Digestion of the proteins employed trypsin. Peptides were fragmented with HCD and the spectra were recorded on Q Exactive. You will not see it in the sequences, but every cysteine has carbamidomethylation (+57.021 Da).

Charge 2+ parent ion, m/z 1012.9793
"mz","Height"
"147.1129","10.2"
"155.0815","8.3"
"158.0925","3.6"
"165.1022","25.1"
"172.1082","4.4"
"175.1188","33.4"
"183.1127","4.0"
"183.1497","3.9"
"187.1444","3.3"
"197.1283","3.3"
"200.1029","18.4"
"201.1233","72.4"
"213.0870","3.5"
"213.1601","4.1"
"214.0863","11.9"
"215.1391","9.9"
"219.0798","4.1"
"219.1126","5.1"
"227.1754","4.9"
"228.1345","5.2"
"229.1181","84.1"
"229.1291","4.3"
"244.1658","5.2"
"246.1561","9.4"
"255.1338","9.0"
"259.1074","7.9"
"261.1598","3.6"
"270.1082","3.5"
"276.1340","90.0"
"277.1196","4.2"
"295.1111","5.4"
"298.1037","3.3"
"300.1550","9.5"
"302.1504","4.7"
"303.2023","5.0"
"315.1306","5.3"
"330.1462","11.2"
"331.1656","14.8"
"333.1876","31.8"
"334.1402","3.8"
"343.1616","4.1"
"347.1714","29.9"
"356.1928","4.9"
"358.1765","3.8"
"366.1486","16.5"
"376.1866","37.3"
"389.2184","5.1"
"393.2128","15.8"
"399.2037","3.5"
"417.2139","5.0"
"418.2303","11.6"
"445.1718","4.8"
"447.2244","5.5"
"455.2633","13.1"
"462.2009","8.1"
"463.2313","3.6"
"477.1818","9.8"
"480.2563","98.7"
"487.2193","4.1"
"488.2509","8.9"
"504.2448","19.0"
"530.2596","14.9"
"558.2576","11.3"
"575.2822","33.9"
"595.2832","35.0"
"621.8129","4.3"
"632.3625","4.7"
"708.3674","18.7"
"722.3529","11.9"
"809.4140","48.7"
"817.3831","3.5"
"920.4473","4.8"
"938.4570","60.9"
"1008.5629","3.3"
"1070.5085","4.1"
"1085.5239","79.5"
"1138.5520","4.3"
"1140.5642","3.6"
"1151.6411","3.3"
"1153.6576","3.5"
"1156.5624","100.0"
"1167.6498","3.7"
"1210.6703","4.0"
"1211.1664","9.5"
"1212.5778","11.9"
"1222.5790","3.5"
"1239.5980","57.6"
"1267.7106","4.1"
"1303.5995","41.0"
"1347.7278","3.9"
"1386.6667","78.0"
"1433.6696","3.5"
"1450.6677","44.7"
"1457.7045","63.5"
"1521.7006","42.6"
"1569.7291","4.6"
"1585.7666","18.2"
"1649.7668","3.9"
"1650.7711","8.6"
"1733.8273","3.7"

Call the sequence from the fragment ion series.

From precursor m/z 1012.9793 and charge 2+, the neutral mass comes to 2023.944 Da.

y ladder, read from the C-terminal end, beginning with water plus a proton (19.018):
y1 175.1188: +156.1010 = R
y2 246.1561: +71.0373 = A
y3 333.1876: +87.0315 = S
y4 480.2563: +147.0687 = F
y5 595.2832: +115.0269 = D
y6 708.3674: +113.0842 = L/I
y7 809.4140: +101.0466 = T
y8 938.4570: +129.0430 = E
y9 1085.5239: +147.0669 = F
y10 1156.5624: +71.0385 = A
y11 1303.5995: +147.0371 = M(+15.99)
y12 1450.6677: +147.0682 = F
y13 1521.7006: +71.0329 = A
y14 1649.7668: +128.0662 = Q
From the end of the y ladder to the whole peptide (MH+): 375.18 = a gap of unknown composition

b ions: N-terminus first, starting mass one proton (1.007):
b2 229.1181: +228.1108 = possibly D + L/I, or E + V, or M + P (order not shown)
b3 376.1866: +147.0685 = F
b4 504.2448: +128.0582 = Q
b5 575.2822: +71.0374 = A
b6 722.3529: +147.0707 = F

From these steps alone: <228.1108>FQAFM[Oxidation]AFETLDFSAR. L = Leu or Ile.

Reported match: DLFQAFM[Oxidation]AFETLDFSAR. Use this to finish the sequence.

Gap 228.1108 -> DL (228.111)
Total: 2023.935 Da calculated, 2023.944 Da from the precursor.

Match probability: 99%
What each peak is: 1156.5624 (y10), 480.2563 (y4), 276.1340 (internal-FQ), 229.1181 (b2), 1085.5239 (y9), 1386.6667 (y12-CH4SO), 201.1233 (a2), 1457.7045 (y13-CH4SO), 938.4570 (y8), 1239.5980 (y11-CH4SO), 809.4140 (y7), 1450.6677 (y12), 1521.7006 (y13), 1303.5995 (y11), 376.1866 (b3), 595.2832 (y5), 575.2822 (b5), 175.1188 (y1), 333.1876 (y3), 347.1714 (internal-FQA), 504.2448 (b4), 708.3674 (y6), 200.1029 (internal-QA), 1585.7666 (y14-CH4SO), 366.1486 (internal-AFM[Oxidation]), 722.3529 (b6), 558.2576 (b5-NH3), 215.1391 (internal-TL), 246.1561 (y2), 259.1074 (internal-FE-H2O), 295.1111 (internal-FM[Oxidation]), 389.2184 (internal-LFQ), 219.1126 (internal-AF), 920.4473 (y8-H2O), 172.1082 (internal-QA-CO), 1138.5520 (y10-H2O), 229.1291 (y2-NH3), 277.1196 (internal-FE), 487.2193 (b4-NH3), 219.0798 (internal-M[Oxidation]A), 1649.7668 (y14), 358.1765 (b3-H2O), 261.1598 (internal-LF), 158.0925 (y1-NH3), 463.2313 (y4-NH3), 187.1444 (internal-TL-CO), 197.1283 (internal-TL-H2O)